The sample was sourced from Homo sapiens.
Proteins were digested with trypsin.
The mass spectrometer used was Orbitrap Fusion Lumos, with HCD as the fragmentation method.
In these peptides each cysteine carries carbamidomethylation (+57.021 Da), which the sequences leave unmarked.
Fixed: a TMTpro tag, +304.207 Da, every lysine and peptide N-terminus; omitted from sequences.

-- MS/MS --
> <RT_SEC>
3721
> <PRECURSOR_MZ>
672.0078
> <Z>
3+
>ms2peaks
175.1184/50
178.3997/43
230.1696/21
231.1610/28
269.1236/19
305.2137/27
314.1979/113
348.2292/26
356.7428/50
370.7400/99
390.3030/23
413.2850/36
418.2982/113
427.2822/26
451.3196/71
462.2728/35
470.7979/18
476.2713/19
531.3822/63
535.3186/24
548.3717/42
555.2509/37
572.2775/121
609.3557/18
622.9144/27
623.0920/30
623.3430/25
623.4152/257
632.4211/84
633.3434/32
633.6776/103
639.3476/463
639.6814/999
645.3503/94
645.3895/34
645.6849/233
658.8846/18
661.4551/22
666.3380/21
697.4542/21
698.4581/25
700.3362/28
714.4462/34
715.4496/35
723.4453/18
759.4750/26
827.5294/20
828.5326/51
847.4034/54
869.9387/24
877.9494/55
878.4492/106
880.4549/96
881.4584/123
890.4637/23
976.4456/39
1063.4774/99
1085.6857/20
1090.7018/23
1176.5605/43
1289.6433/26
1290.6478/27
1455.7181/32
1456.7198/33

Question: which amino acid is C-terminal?
R (arginine).

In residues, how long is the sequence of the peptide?
A total of 14 residues.

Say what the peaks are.
  175.1184 y1
  572.2775 y5
  700.3362 y6
  847.4034 y7
  976.4456 y8
  1063.4774 y9
  1176.5605 y10
  1289.6433 y11
  231.1610 b1(2+)
  476.2713 b5(2+)
  555.2509 y5-NH3
  1455.7181 y13-H3PO4
  314.1979 b3-H3PO4(2+)
  370.7400 b4-H3PO4(2+)
  427.2822 b5-H3PO4(2+)
  470.7979 b6-H3PO4(2+)
  535.3186 b7-H3PO4(2+)
  639.3476 prec-H3PO4(3+)
  269.1236 int PGN
  305.2137 cleaved tag
  639.6814 prec-H3PO4(3+)+i
  1290.6478 y11+i
  1456.7198 y13-H3PO4+i

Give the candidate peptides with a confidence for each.
RPS(ph)LLSEFQPGNER
Reliability: 99%

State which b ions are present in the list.
b1 and b5.

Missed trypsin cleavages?
Missed cleavages: none.

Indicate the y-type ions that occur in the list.
y1, y5, y6, y7, y8, y9, y10 and y11.